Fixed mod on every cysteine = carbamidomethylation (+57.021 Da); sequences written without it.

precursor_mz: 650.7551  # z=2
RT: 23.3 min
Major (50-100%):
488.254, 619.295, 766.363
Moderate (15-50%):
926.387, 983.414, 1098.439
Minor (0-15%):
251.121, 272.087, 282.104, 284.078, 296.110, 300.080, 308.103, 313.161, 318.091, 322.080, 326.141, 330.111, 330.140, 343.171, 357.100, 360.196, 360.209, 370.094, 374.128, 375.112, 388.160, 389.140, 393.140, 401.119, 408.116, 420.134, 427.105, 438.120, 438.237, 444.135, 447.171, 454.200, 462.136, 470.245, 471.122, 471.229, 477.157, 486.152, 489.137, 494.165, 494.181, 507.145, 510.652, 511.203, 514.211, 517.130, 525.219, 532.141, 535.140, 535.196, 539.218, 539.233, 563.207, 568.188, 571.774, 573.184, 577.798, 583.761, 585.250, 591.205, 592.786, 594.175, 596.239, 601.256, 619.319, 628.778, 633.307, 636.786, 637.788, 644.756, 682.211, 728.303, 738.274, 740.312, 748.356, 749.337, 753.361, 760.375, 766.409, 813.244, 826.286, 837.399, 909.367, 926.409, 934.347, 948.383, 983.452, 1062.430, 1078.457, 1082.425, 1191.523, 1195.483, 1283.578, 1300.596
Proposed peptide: DSDGCFMQQGR
Conf.: 0.99
Molecular formula: C50H77N17O20S2
Error: -1.2 ppm
Explained intensity: 64%
Backbone bonds with an ion: 7 of 10
Observed mass: 1299.496 Da
Order not fixed by the main ion series: D1-S2, Q9-R11
Fragment annotation: 300.080 b3-H2O | 308.103 CF internal | 318.091 b3 | 343.171 y3-NH3 | 357.100 b4-H2O | 360.196 y3 | 375.112 b4 | 388.160 MQQ internal | 470.245 y4-H2O | 471.229 y4-NH3 | 488.254 y4 | 507.145 a5 | 517.130 b5-H2O | 535.140 b5 | 619.295 y5 | 682.211 b6 | 749.337 y6-NH3 | 766.363 y6 | 813.244 b7 | 909.367 y7-NH3 | 926.387 y7 | 983.414 y8 | 1098.439 y9

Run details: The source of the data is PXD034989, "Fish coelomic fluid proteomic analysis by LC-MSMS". Enzymatic digestion was performed using trypsin. Mass spectrometer: timsTOF Pro.